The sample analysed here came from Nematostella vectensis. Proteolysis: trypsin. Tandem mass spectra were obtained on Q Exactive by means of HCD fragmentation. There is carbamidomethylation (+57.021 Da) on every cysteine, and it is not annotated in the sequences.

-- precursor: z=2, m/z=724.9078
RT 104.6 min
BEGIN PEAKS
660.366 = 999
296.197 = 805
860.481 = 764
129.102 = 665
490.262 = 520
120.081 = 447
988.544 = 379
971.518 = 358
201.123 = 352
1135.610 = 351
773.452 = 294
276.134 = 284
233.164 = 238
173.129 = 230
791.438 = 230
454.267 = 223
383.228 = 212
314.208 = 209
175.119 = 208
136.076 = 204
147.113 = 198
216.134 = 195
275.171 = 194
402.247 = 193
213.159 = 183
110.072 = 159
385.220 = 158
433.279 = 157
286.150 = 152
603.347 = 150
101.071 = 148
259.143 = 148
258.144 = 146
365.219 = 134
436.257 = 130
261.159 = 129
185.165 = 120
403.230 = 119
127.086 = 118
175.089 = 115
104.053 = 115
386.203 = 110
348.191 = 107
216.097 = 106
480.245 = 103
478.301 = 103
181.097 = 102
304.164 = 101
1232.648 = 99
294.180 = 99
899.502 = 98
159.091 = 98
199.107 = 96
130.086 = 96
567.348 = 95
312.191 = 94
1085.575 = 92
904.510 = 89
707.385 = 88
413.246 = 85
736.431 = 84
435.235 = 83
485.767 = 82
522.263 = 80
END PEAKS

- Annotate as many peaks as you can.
  y(1) 147.113, y(2) 275.171, y(3) 403.230, y(4) 490.262, y(5) 603.347, y(6) 660.366, y(7) 773.452, y(8) 860.481, y(9) 988.544, y(10) 1135.610, b(2) 201.123, b(3) 314.208, y(1)-H2O 129.102, y(1)-NH3 130.086, y(2)-NH3 258.144, y(3)-H2O 385.220, y(3)-NH3 386.203, y(9)-NH3 971.518, y(9)-H2O^2 485.767, b(3)-H2O 296.197, a(2) 173.129, internal-QS 216.097, internal-LF-CO 233.164, internal-LF 261.159, internal-FQ 276.134, internal-SLF 348.191, imm(Q) 101.071, imm(F) 120.081

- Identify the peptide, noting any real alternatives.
  LSLFQSIGLSQQK
P(correct): 99%

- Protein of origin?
  Probable glutamine--tRNA ligase (NEMVEDRAFT_v1g167786, A7S8N2), residues 5 to 17.

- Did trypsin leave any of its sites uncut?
  No missed cleavages.

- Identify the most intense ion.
  m/z 660.366 is labelled y(6), which refers to the last 6 residues (GLSQQK), charge 1+.

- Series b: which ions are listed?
  b2 and b3.